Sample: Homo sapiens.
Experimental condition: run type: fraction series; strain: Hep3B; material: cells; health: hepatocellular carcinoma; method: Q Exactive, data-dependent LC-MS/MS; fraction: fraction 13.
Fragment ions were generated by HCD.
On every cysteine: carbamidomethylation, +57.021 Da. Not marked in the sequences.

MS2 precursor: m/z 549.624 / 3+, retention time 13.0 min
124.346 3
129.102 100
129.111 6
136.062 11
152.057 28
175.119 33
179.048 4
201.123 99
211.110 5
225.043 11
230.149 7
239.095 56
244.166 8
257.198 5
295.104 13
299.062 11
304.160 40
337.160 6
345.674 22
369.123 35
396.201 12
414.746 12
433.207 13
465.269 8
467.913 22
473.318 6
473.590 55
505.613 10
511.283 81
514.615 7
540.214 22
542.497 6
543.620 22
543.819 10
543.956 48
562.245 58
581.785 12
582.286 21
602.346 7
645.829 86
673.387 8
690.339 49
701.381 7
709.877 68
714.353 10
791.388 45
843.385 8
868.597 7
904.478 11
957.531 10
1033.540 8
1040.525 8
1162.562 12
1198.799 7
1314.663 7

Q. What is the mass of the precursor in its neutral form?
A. 1645.850 Da, calculated as (m/z − 1.00728) × 3.

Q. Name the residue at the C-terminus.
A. Residue: arginine (R).

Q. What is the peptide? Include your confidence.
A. DIKKEEITKEEER
Confidence: very strong, 99%

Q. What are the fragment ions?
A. [(175.12, "y1"), (304.16, "y2"), (433.21, "y3"), (562.25, "y4"), (690.34, "y5"), (345.67, "y5^2"), (791.39, "y6"), (396.20, "y6^2"), (904.48, "y7"), (1162.56, "y9"), (581.79, "y9^2"), (645.83, "y10^2"), (709.88, "y11^2"), (473.59, "y11^3"), (511.28, "y12^3"), (957.53, "b8"), (337.16, "y5-17^2"), (211.11, "b2-18"), (201.12, "a2"), (543.62, "prec-18^3"), (543.96, "prec-17^3"), (230.15, "internal-TK"), (257.20, "internal-KK")]